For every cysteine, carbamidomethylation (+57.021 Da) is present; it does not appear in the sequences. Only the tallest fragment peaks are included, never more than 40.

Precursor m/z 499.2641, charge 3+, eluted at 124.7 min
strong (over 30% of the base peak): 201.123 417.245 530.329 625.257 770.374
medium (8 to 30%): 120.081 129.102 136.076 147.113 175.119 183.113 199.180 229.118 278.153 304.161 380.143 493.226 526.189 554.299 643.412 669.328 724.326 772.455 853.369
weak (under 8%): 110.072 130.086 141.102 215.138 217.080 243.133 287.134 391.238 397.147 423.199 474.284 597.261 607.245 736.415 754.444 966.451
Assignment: SGHDQ(+0.98)VVELLLER (0.99)
Formula: C64H106N18O23 | Calculated monoisotopic mass: 1494.7678 Da | Mass error: +1.8 ppm | Explained intensity: 64% | Bond coverage: 9 of 12 | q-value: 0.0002 | Protein: Ankyrin-2 (Ank2, Q8C8R3) | Position in protein: 309-321 | Species: Mus musculus | Observed mass: 1494.770 Da | Order not fixed by the main ion series: S1-D4
Interpreted peaks: int(Q(+0.98)V-CO) = 201.123 | y4+ = 530.329 | y3+ = 417.245 | b6+ = 625.257 | y1+ = 175.119 | y5+ = 643.412 | y6+ = 772.455 | b5+ = 526.189 | b8+ = 853.369 | int(Q(+0.98)V) = 229.118 | y2+ = 304.161 | b7+ = 724.326 | int(EL-CO) = 215.138 | imm H = 110.072 | y6-H2O+ = 754.444 | a6+ = 597.261 | b4+ = 397.147 | b6-H2O+ = 607.245 | b9+ = 966.451 | y2-NH3+ = 287.134 | int(EL) = 243.133

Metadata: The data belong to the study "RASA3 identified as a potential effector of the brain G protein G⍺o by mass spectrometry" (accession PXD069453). Organism(s): Mus musculus. The sample: material: whole brain lysate immunoprecipitate; treatment: control IgG IP; extract: gel plug in-gel tryptic digest. Digestion enzyme: trypsin. The spectra were recorded on Q Exactive Plus.